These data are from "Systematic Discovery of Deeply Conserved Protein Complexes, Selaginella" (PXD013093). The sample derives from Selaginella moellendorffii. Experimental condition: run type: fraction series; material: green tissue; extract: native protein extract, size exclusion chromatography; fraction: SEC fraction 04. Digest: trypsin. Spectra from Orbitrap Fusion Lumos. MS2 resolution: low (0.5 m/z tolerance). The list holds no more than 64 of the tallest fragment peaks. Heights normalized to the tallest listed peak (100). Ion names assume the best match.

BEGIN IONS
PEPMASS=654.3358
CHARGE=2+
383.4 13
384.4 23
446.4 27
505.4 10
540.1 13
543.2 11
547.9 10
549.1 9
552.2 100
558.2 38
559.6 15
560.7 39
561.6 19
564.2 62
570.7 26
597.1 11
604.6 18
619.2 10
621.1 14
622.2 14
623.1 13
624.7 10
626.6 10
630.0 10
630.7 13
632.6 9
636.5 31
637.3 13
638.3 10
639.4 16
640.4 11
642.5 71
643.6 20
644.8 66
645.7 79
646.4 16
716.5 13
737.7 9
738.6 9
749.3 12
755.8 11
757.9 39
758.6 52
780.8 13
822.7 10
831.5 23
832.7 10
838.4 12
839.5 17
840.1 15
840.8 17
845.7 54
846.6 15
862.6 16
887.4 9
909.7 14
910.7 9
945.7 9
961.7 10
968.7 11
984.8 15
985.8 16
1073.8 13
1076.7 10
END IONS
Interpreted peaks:
- y4, 446.4
- y5 +I, 559.6
- y8 +NSA, 831.5
- y10 +LE, 1073.8
- b7, 749.3
- b8 +I, 862.6
- b10 +TL, 1076.7
- p-H2O(2+), 645.7
Putative peptide: SM[+15.9949]LENSAITLGR, confident, 98%
Calculated monoisotopic mass: 1306.6551 Da
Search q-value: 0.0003
Source protein: Transportin-1 (SELMODRAFT_175519, D8RYY9)
Residues: 764-775
Protein's organism: Selaginella moellendorffii
Precursor neutral mass: 1306.657 Da